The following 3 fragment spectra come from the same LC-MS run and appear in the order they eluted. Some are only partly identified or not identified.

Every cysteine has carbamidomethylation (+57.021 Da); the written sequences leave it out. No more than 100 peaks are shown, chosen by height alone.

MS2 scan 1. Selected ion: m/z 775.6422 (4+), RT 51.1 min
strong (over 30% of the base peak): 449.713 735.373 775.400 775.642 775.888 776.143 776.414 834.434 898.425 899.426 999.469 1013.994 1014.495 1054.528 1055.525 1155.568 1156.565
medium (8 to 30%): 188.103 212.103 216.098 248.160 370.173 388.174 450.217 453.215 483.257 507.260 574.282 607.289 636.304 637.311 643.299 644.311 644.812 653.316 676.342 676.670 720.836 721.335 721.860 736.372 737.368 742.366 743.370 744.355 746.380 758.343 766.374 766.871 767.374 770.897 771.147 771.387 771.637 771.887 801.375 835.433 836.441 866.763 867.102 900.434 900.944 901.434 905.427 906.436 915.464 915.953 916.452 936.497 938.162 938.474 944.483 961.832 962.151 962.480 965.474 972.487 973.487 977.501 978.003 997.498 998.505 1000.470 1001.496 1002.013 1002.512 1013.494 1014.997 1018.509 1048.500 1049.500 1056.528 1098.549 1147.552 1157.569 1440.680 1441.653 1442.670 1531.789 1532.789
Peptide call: ALSD(-h2o)HHVYLEGTLLKPNMVTPGHACTQK - weak, 55% or ALS(-h2o)DHHVYLEGTLLKPNMVTPGHACTQK - very weak, 30%
Too few site-determining ions to place the modification firmly.
Fragment ions for the leading candidate: y5 at 607.289; y6 at 744.355; y7 at 801.375; y8 at 898.425; y8²⁺ at 449.713; y9 at 999.469; y10 at 1098.549; y13 at 1440.680; y13²⁺ at 720.836; y26³⁺ at 972.487; b6 at 643.299; b7 at 742.366; b8 at 905.427; b8²⁺ at 453.215; b9 at 1018.509; b10 at 1147.552; b10²⁺ at 574.282; b12²⁺ at 653.316; b14 at 1531.789; b12-H2O²⁺ at 644.311; precursor-H2O⁴⁺ at 771.147; precursor-NH3⁴⁺ at 771.387; precursor⁴⁺ at 775.642; y8²⁺+i at 450.217; b12-H2O²⁺+i at 644.812; y13²⁺+i at 721.335; b7+i at 743.370; precursor-NH3⁴⁺+i at 771.637; precursor-NH3⁴⁺+2i at 771.887; precursor⁴⁺+i at 775.888; precursor⁴⁺+2i at 776.143; y8+i at 899.426; y8+2i at 900.434; y8+3i at 901.434; b8+i at 906.436; y9+i at 1000.470; b14+i at 1532.789

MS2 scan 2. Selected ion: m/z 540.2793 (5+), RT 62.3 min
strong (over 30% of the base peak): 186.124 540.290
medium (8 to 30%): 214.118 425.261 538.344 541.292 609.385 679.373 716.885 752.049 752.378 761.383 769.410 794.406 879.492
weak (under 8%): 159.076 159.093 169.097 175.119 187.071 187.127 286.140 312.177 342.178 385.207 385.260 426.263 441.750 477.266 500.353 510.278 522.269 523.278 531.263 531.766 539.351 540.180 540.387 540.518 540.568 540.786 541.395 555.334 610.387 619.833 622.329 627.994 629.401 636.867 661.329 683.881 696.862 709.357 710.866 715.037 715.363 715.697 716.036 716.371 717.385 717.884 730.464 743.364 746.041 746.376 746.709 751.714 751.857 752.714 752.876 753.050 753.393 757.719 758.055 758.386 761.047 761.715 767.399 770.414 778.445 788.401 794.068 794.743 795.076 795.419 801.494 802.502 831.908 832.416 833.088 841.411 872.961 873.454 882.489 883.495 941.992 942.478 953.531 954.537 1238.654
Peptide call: NVNVQNFHTSW(kyn)KDGLALCALIHR - strong, 85%
Molecular formula: C118H185N37O34S
Calculated mass: 2696.3605 Da
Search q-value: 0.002
Protein match: Alpha-actinin-3 (Actn3, O88990)
Protein positions: 176-198
Fragment ions: y1 at 175.119; y2 at 312.177; y3 at 425.261; y4 at 538.344; y5 at 609.385; y6 at 769.410; y6²⁺ at 385.207; y7 at 882.489; y7²⁺ at 441.750; y8 at 953.531; y8²⁺ at 477.266; y11 at 1238.654; y11²⁺ at 619.833; y12²⁺ at 683.881; y15²⁺ at 872.961; y16³⁺ at 627.994; y18³⁺ at 715.037; y19³⁺ at 757.719; b2 at 214.118; a2 at 186.124; int. DGL at 286.140; int. NVQ at 342.178; imm. W at 159.093; a2+i at 187.127; y3+i at 426.263; y4+i at 539.351; y5+i at 610.387; y19³⁺+i at 758.055; y19³⁺+2i at 758.386; y6+i at 770.414; y7+i at 883.495; y8+i at 954.537

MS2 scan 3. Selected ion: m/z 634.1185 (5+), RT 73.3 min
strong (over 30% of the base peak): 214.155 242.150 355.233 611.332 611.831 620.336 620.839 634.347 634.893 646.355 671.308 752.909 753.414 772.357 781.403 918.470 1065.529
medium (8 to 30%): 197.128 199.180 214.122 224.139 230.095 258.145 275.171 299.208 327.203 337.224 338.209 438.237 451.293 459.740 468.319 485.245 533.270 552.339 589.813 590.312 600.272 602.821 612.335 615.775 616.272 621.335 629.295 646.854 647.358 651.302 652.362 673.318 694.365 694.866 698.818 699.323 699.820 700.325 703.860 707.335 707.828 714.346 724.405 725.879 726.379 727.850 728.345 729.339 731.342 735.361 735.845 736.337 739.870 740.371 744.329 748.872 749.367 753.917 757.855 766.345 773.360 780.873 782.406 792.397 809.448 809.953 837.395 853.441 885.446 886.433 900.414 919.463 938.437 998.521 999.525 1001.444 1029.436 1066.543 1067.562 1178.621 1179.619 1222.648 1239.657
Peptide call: unknown

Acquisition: Derived from Mus musculus. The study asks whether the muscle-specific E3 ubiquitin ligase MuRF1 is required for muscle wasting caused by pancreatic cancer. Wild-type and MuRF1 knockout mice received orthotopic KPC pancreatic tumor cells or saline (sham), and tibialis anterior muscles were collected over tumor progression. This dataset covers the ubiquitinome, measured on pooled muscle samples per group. The sample: material: tibialis anterior muscle (pooled); extract: diGly (K-ε-GG) ubiquitin remnant peptide enrichment. The sample was digested using trypsin. Mass spectrometer: Orbitrap Fusion Lumos. Fragmentation method: HCD.